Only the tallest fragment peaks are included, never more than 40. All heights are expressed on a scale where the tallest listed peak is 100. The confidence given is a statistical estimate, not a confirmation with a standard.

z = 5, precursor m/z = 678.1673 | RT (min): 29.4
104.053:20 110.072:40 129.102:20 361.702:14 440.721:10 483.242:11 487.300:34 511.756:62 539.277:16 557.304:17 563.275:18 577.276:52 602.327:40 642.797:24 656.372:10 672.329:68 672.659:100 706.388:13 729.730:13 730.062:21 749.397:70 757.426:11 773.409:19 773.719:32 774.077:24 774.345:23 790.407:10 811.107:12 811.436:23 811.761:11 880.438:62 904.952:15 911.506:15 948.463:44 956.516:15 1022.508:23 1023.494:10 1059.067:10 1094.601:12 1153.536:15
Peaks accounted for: 729.73 y20(3+) | 773.41 y21(3+) +M | 811.11 y22(3+) +L | 557.30 b5 | 656.37 b6 +V | 757.43 b7 +T | 956.52 b9 +AQ | 129.10 y1-18 | 811.44 b8-17 | 104.05 Imm-M | 110.07 Imm-H | 730.06 y20(3+)+i
Putative peptide: KSLNNVTAQLMAYDEKGDVVLVSAHSKELVK, probability 0.60; something else, probability 0.40
Observed mass: 3385.800 Da

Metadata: Organisms in this study: Nitratidesulfovibrio vulgaris str. Hildenborough and Methanococcus maripaludis S2. Sample conditions: treatment: monoculture; material: whole cells; medium: CCMA medium, anaerobic, 37 °C; time: stationary phase. Protease for the digest: trypsin. Spectra from Orbitrap Exploris 480, fragmentation method HCD.